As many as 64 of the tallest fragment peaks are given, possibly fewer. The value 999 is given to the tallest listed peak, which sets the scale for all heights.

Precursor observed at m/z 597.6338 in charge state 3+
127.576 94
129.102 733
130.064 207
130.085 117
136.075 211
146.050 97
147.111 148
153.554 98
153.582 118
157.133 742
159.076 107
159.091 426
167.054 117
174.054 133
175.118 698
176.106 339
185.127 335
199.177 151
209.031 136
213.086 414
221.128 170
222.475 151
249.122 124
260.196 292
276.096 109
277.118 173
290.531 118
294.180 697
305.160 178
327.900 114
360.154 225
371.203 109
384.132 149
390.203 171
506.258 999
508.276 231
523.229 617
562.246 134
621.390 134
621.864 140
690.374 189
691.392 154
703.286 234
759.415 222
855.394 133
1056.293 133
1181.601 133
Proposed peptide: FTDMHAWIVALPDFK
Match confidence: 0.90
Mods: none
Matched intensity: 37%
Bond coverage: 6 of 14
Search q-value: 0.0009
Organism: Nitrospira moscoviensis
Measured neutral mass: 1789.880 Da
Stretches of unproven order: F1-T2, D3-A6, W7-V9, A10-L11, P12-D13
Interpreted peaks:
127.576 94 none
129.102 733 y(1)-H2O
130.064 207 none
130.085 117 y(1)-NH3
136.075 211 none
146.050 97 none
147.111 148 y(1)
153.554 98 none
153.582 118 none
157.133 742 none
159.076 107 none
159.091 426 imm(W)
167.054 117 none
174.054 133 none
175.118 698 none
176.106 339 none
185.127 335 none
199.177 151 none
209.031 136 none
213.086 414 none
221.128 170 a(2)
222.475 151 none
249.122 124 b(2)
260.196 292 none
276.096 109 none
277.118 173 none
290.531 118 none
294.180 697 y(2)
305.160 178 none
327.900 114 none
360.154 225 int. PDF
371.203 109 int. AWI
384.132 149 int. DMH
390.203 171 none
506.258 999 y(4)
508.276 231 none
523.229 617 none
562.246 134 none
621.390 134 none
621.864 140 none
690.374 189 y(6)
691.392 154 none
703.286 234 b(6)
759.415 222 none
855.394 133 none
1056.293 133 none
1181.601 133 none

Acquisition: In terms of species, the sample is from Nitrospira moscoviensis. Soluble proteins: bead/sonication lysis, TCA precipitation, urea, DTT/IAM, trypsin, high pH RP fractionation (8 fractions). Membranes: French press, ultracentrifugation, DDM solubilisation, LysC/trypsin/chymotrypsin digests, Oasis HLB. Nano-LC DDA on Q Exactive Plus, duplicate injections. The sample: run type: fraction series; strain: M-1; genome: NZ_CP011801.1; material: cells; medium: NOB mineral salts medium with nitrite; setting: membrane bioreactor, steady state; extract: soluble protein fraction, high pH reversed-phase fractionated; fraction: high pH fraction 8. Digestion: trypsin.